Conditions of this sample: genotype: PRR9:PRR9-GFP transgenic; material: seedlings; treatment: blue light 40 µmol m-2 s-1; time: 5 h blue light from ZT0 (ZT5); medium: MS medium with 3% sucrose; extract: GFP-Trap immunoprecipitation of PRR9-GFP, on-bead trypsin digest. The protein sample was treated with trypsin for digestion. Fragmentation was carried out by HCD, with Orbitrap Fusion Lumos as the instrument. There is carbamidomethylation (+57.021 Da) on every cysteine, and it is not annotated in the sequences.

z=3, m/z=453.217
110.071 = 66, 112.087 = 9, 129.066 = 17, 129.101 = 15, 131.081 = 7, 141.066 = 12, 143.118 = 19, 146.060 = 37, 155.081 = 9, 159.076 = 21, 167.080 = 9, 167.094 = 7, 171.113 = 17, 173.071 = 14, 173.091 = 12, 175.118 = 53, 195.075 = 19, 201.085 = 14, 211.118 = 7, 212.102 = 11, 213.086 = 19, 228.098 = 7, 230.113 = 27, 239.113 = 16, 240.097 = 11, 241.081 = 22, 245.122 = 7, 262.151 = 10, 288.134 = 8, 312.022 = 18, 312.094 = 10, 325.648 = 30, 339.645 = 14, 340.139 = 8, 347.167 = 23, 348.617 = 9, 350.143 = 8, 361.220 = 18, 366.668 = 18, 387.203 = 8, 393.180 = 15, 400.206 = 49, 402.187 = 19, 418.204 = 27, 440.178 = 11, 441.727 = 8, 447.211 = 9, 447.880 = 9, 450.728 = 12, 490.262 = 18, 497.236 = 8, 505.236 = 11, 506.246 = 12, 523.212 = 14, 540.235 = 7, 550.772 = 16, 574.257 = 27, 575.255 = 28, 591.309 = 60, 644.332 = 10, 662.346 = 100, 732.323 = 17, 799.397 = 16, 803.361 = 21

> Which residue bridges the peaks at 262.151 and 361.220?
Taking the difference yields 99.069, in agreement with valine (V), residue mass 99.068.

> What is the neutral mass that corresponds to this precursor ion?
The m/z less the proton mass (1.00728), all multiplied by 3, is 1356.629 Da.

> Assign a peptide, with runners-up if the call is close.
QEAETHATEVSR (0.99)

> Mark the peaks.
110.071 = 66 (imm. H), 112.087 = 9 (imm. R-NH3), 129.066 = 17 (?), 129.101 = 15 (?), 131.081 = 7 (?), 141.066 = 12 (?), 143.118 = 19 (?), 146.060 = 37 (?), 155.081 = 9 (AT-H2O internal), 159.076 = 21 (?), 167.080 = 9 (?), 167.094 = 7 (?), 171.113 = 17 (?), 173.071 = 14 (?), 173.091 = 12 (AT internal), 175.118 = 53 (y1), 195.075 = 19 (?), 201.085 = 14 (EA internal), 211.118 = 7 (TH-CO internal), 212.102 = 11 (?), 213.086 = 19 (?), 228.098 = 7 (?), 230.113 = 27 (a2), 239.113 = 16 (TH internal), 240.097 = 11 (b2-H2O), 241.081 = 22 (b2-NH3), 245.122 = 7 (y2-NH3), 262.151 = 10 (y2), 288.134 = 8 (?), 312.022 = 18 (?), 312.094 = 10 (?), 325.648 = 30 (?), 339.645 = 14 (b6-H2O++), 340.139 = 8 (b6-NH3++), 347.167 = 23 (?), 348.617 = 9 (?), 350.143 = 8 (?), 361.220 = 18 (y3), 366.668 = 18 (?), 387.203 = 8 (?), 393.180 = 15 (?), 400.206 = 49 (y7++), 402.187 = 19 (?), 418.204 = 27 (?), 440.178 = 11 (b4-H2O), 441.727 = 8 (y8-H2O++), 447.211 = 9 (p-H2O+++), 447.880 = 9 (?), 450.728 = 12 (y8++), 490.262 = 18 (y4), 497.236 = 8 (?), 505.236 = 11 (?), 506.246 = 12 (y9-H2O++), 523.212 = 14 (?), 540.235 = 7 (b10-NH3++), 550.772 = 16 (y10++), 574.257 = 27 (?), 575.255 = 28 (?), 591.309 = 60 (y5), 644.332 = 10 (y6-H2O), 662.346 = 100 (y6), 732.323 = 17 (?), 799.397 = 16 (y7), 803.361 = 21 (?)

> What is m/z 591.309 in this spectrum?
Peak at m/z 591.309, assigned y5: the last 5 residues (TEVSR), charge 1+.

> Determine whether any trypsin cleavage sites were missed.
It has none.